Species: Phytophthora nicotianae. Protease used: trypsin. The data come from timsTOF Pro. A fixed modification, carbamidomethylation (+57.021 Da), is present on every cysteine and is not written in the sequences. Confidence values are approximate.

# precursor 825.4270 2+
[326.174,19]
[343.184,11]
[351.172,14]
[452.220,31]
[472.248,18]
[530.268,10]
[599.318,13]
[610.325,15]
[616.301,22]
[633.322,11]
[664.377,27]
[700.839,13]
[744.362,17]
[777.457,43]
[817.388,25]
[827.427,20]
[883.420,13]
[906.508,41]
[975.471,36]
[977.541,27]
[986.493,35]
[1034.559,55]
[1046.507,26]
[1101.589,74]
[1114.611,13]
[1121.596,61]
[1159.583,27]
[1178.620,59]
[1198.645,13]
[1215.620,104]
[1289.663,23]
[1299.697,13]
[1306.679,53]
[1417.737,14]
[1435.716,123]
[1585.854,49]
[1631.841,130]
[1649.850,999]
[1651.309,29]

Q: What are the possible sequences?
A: LTEQGSGAEILVTGM[Oxidation]K (prob. 99%)

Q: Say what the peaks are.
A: 326.17: b(3)-H2O; 351.17: y(3); 452.22: y(4); 472.25: b(4); 616.30: b(6); 664.38: y(6); 744.36: b(8); 777.46: y(7); 906.51: y(8); 977.54: y(9); 986.49: b(10); 1034.56: y(10); 1121.60: y(11); 1178.62: y(12); 1198.65: b(12); 1289.66: y(13)-NH3; 1299.70: b(13); 1306.68: y(13); 1417.74: y(14)-H2O; 1435.72: y(14); 1649.85: p

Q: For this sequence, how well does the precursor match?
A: Calculation gives m/z 825.4244, hence an error of +3.2 ppm.

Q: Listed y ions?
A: y3, y4, y6, y7, y8, y9, y10, y11, y12, y13 and y14.

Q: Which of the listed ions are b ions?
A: b4, b6, b8, b10, b12 and b13.

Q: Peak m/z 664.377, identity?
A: m/z 664.377 is due to y(6), that is, the last 6 residues (LVTGMK), charge 1+.